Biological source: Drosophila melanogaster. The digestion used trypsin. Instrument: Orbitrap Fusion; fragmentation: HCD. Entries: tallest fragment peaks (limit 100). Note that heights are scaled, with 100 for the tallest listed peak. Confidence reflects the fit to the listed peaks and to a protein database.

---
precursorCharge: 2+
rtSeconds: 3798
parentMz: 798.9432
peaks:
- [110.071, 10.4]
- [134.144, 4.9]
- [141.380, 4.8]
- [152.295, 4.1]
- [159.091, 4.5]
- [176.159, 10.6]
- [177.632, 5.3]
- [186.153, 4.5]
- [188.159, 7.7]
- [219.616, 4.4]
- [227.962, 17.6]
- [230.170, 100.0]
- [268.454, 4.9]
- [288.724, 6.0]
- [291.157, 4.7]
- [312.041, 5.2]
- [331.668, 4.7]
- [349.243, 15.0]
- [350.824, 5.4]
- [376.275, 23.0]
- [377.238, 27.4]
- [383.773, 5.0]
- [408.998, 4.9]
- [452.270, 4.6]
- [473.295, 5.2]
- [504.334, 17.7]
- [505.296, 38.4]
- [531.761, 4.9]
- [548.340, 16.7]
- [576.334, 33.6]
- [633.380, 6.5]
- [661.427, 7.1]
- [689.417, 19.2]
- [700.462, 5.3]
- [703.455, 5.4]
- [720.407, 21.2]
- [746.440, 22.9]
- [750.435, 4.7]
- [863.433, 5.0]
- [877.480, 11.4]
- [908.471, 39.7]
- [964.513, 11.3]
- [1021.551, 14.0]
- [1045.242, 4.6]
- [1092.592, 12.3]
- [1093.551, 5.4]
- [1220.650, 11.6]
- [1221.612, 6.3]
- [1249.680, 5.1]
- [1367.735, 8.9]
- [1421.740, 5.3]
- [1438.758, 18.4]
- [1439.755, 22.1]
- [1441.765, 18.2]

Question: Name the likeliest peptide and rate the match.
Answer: [+229.1629]-FQALGMSEQK[+229.1629] (confidence 0.99)

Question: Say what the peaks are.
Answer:
230.170,intact tag
349.243,a1
376.275,y1
377.238,b1
504.334,y2
505.296,b2
548.340,a3
576.334,b3
633.380,y3
661.427,a4
689.417,b4
720.407,y4
746.440,b5
877.480,b6
908.471,y6
964.513,b7
1021.551,y7
1092.592,y8
1093.551,b8
1220.650,y9
1221.612,b9